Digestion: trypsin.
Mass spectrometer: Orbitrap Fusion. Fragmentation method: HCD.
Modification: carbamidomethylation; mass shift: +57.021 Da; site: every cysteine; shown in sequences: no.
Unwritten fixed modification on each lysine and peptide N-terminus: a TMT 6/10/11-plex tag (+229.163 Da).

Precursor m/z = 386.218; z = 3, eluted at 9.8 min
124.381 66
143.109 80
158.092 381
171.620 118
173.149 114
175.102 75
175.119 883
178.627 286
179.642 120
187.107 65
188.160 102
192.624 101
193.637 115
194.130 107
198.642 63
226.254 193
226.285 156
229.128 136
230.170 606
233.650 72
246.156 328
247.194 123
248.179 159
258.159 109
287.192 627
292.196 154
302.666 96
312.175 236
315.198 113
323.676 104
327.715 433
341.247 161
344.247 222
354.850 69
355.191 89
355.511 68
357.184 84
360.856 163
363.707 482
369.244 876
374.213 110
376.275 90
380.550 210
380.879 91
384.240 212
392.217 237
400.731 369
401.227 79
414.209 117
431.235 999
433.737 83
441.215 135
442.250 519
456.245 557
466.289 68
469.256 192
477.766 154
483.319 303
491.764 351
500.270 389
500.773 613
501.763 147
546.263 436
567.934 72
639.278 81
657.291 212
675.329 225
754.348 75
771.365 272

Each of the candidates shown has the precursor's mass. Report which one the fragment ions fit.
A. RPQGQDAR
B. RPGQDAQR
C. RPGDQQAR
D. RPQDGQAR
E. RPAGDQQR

RPQDGQAR, choice D.

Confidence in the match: very strong, 99%
Peak annotations:
  158.092 y1-NH3
  175.119 y1
  193.637 b1^2+
  229.128 y2-NH3
  230.170 whole tag
  233.650 b2-NH3^2+
  246.156 y2
  355.191 b4-NH3^2+
  357.184 y3-NH3
  363.707 b4^2+
  374.213 y3
  392.217 b5^2+
  414.209 y4-NH3
  431.235 y4
  456.245 b6^2+
  466.289 b2-NH3
  483.319 b2
  491.764 b7^2+
  546.263 y5
  657.291 y6-NH3
  754.348 y7-NH3
  771.365 y7